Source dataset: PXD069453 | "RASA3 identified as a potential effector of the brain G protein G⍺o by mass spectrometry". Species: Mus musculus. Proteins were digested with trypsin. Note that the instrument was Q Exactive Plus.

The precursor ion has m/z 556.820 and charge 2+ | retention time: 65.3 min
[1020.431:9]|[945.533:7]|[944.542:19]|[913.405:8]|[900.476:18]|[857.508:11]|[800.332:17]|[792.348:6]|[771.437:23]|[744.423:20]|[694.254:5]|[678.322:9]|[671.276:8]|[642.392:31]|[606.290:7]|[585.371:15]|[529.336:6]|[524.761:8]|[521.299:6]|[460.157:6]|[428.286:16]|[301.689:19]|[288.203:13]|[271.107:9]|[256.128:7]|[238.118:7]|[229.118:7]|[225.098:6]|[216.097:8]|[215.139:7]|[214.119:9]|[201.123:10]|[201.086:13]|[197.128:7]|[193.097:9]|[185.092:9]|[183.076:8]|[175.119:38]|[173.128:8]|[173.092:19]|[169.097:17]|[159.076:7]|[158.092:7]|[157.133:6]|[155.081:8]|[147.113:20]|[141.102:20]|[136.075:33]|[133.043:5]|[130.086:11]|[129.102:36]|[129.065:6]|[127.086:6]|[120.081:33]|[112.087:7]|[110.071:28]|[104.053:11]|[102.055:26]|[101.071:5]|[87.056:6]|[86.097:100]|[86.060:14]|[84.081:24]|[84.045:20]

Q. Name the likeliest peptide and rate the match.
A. APSISQTPALK (very strong, 99%)

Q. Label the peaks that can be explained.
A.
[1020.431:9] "n/a"|[945.533:7] "n/a"|[944.542:19] "y9"|[913.405:8] "n/a"|[900.476:18] "n/a"|[857.508:11] "y8"|[800.332:17] "n/a"|[792.348:6] "n/a"|[771.437:23] "n/a"|[744.423:20] "y7"|[694.254:5] "n/a"|[678.322:9] "n/a"|[671.276:8] "n/a"|[642.392:31] "n/a"|[606.290:7] "n/a"|[585.371:15] "n/a"|[529.336:6] "y5"|[524.761:8] "n/a"|[521.299:6] "y10^2"|[460.157:6] "n/a"|[428.286:16] "y4"|[301.689:19] "n/a"|[288.203:13] "n/a"|[271.107:9] "n/a"|[256.128:7] "b3"|[238.118:7] "b3-H2O"|[229.118:7] "n/a"|[225.098:6] "n/a"|[216.097:8] "n/a"|[215.139:7] "n/a"|[214.119:9] "n/a"|[201.123:10] "n/a"|[201.086:13] "n/a"|[197.128:7] "n/a"|[193.097:9] "n/a"|[185.092:9] "n/a"|[183.076:8] "n/a"|[175.119:38] "n/a"|[173.128:8] "n/a"|[173.092:19] "n/a"|[169.097:17] "b2"|[159.076:7] "n/a"|[158.092:7] "n/a"|[157.133:6] "n/a"|[155.081:8] "n/a"|[147.113:20] "y1"|[141.102:20] "a2"|[136.075:33] "n/a"|[133.043:5] "n/a"|[130.086:11] "y1-NH3"|[129.102:36] "y1-H2O"|[129.065:6] "n/a"|[127.086:6] "n/a"|[120.081:33] "n/a"|[112.087:7] "n/a"|[110.071:28] "n/a"|[104.053:11] "n/a"|[102.055:26] "n/a"|[101.071:5] "immonium Q"|[87.056:6] "n/a"|[86.097:100] "immonium L/I"|[86.060:14] "n/a"|[84.081:24] "immonium K-NH3"|[84.045:20] "immonium Q-NH3"

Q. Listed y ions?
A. y1, y4, y5, y7, y8, y9 and y10.

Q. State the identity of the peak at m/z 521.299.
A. m/z 521.299 = y10^2; the last 10 residues (PSISQTPALK), charge 2+.

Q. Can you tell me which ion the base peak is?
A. m/z: 86.097 | Ion: immonium L/I | Description: the immonium ion of leucine or isoleucine

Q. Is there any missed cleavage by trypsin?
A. None present.